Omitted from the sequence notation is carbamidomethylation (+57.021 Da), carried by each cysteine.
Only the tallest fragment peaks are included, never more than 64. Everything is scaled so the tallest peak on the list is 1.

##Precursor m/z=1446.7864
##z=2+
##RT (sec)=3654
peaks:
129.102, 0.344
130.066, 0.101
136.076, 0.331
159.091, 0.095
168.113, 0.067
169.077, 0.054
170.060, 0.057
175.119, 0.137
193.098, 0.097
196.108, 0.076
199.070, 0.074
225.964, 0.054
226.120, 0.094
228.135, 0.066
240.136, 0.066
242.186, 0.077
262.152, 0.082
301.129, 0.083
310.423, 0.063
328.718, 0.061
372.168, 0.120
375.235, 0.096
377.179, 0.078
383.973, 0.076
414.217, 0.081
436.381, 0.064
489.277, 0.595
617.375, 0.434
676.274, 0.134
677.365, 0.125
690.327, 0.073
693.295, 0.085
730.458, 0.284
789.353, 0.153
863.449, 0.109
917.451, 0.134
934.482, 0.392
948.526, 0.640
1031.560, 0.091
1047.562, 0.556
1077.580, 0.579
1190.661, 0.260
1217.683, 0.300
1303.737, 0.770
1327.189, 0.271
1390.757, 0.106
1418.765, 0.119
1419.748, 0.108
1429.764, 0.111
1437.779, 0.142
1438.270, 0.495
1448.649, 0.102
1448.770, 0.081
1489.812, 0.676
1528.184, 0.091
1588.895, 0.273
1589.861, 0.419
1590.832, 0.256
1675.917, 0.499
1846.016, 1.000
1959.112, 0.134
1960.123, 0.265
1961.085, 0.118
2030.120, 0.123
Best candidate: LKGYTNWAIGLSVADLIESMLKNLSR (confident)
Modified residues: none; Elemental formula: C130H214N34O38S; Calculated monoisotopic mass: 2891.5579 Da; Explained intensity: 76%; Protein: L-lactate dehydrogenase B chain (LDHB, P07195); Location: 245-270; Protein's organism: Homo sapiens; Order taken from the database: L1-K2, G3-N6, G10-L11, S19-M20
Identified fragments:
- 175.119: y1
- 262.152: y2
- 375.235: y3
- 489.277: y4
- 617.375: y5
- 730.458: y6
- 948.526: y8
- 1077.580: y9
- 1190.661: y10
- 1303.737: y11
- 1418.765: y12
- 1489.812: y13
- 1588.895: y14
- 1675.917: y15
- 1846.016: y17
- 1959.112: y18
- 2030.120: y19
- 242.186: b2
- 677.365: b6
- 863.449: b7
- 934.482: b8
- 1047.562: b9
- 1217.683: b11
- 1589.861: b15
- 917.451: b8-17
- 1437.779: prec-18^2
- 1438.270: prec-17^2
- 228.135: internal NL
- 301.129: internal NW
- 372.168: internal NWA
- 136.076: immonium Y
- 159.091: immonium W
- 1960.123: y18 iso1

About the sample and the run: Organism of origin: Homo sapiens. The protein sample was treated with trypsin for digestion. The fragments were produced by HCD.